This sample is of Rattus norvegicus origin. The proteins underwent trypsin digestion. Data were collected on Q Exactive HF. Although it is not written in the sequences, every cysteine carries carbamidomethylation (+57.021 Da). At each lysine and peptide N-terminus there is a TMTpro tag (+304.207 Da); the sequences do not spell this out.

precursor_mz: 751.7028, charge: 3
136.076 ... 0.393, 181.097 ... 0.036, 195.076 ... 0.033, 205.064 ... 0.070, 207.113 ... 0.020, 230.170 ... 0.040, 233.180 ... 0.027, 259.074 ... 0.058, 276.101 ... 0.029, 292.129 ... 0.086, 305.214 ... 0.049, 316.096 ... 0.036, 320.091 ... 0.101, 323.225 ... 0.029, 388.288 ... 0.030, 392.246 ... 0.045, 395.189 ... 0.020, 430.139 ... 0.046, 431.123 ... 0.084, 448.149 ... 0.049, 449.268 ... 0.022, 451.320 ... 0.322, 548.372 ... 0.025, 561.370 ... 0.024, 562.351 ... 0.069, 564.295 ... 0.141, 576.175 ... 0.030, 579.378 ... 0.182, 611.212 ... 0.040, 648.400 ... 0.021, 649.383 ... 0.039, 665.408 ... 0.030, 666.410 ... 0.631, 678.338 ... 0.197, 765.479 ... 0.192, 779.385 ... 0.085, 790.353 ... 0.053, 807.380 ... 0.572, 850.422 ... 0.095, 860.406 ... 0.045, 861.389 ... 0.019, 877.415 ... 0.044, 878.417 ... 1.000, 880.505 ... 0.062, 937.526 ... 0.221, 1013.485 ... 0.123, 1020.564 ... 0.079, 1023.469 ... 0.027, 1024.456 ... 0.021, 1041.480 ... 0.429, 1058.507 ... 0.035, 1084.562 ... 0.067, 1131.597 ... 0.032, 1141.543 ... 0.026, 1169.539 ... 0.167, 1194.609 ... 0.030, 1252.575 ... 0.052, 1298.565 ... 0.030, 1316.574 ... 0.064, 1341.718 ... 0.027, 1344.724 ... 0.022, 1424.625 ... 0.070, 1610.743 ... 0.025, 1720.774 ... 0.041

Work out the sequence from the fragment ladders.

From precursor m/z 751.7028 and charge 3+, the neutral mass comes to 2252.087 Da.

Starting from water plus a proton (19.018), the y series reads from the C-terminus:
y1 451.320: +432.302 = K(+304.21)
y2 579.378: +128.058 = Q
y3 666.410: +87.032 = S
y4 765.479: +99.069 = V
y5 880.505: +115.026 = D
y6 937.526: +57.021 = G
y7 1084.562: +147.036 = M(+15.99)
Difference between MH+ and the last y ion: 1168.53 = an unread stretch

Start at 1.007 (a proton) and follow the b series from the N-terminus:
b1 392.246: +391.239 = S with the terminal +304.21
b2 449.268: +57.022 = G
b3 564.295: +115.027 = D
b4 678.338: +114.043 = N
b5 807.380: +129.042 = E
b6 878.417: +71.037 = A
b7 1041.480: +163.063 = Y
b8 1169.539: +128.059 = Q
b9 1316.574: +147.035 = M(+15.99)

For the matched peptide, SGDNEAYQM(ox)GDVSQK, the calculated mass is 2252.088 Da.

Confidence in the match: 99%
Fragment annotation: {"878.417": "b6", "666.410": "y3", "807.380": "b5", "1041.480": "b7", "136.076": "imm. Y", "451.320": "y1", "937.526": "y6", "678.338": "b4", "765.479": "y4", "579.378": "y2", "1169.539": "b8", "564.295": "b3", "1013.485": "a7", "320.091": "internal M(ox)GD", "850.422": "a6", "292.129": "internal YQ", "779.385": "y11-H2O++", "1020.564": "y7-CH4SO", "1424.625": "b11-CH4SO", "205.064": "internal M(ox)G", "562.351": "y2-NH3", "1084.562": "y7", "1316.574": "b9", "880.505": "y5", "790.353": "b5-NH3", "1252.575": "b9-CH4SO", "448.149": "internal QM(ox)GD", "305.214": "cleaved tag", "392.246": "b1", "860.406": "b6-H2O", "649.383": "y3-NH3", "1194.609": "y8-H2O", "1298.565": "b9-H2O", "276.101": "internal QM(ox)", "1023.469": "b7-H2O", "1141.543": "a8", "561.370": "y2-H2O", "449.268": "b2", "1024.456": "b7-NH3", "648.400": "y3-H2O", "861.389": "b6-NH3"}